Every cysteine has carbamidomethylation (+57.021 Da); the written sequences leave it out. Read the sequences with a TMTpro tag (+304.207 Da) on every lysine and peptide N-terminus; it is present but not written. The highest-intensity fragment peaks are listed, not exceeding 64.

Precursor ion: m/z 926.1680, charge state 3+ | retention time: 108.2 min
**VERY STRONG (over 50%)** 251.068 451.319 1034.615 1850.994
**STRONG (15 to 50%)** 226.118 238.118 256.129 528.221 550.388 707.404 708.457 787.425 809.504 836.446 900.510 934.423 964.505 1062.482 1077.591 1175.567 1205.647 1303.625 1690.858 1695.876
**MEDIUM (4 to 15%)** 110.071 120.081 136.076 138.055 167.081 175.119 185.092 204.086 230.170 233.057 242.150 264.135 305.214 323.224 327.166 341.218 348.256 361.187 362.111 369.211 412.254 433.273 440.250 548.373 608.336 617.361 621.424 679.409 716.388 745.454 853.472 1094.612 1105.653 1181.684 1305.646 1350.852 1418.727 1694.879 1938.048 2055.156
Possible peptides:
* SFS[+79.9663]VEQLQPSALAPQTSAVK (80%)
* S[+79.9663]FSVEQLQPSALAPQTSAVK (15%)
Source protein: KIAA1614 homolog (Kiaa1614, A0A1W2Q6M3); Observed mass: 2775.482 Da
Explained peaks (top candidate): 120.081 imm F, 167.081 int PS-H2O, 185.092 int PS, 226.118 int QP, 238.118 int PSA-H2O, 242.150 int QL, 256.129 int PSA, 305.214 tag ion, 327.166 int PQT, 369.211 int PSAL, 440.250 int PSALA, 451.319 y1, 550.388 y2, 608.336 b3-H3PO4, 621.424 y3, 707.404 b4-H3PO4, 708.457 y4, 809.504 y5, 836.446 b5-H3PO4, 934.423 b5, 964.505 b6-H3PO4, 1034.615 y7, 1062.482 b6, 1077.591 b7-H3PO4, 1105.653 y8, 1175.567 b7, 1205.647 b8-H3PO4, 1303.625 b8

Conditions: Sample origin: Rattus norvegicus. Proteolysis: trypsin. Analysis was carried out on Q Exactive HF.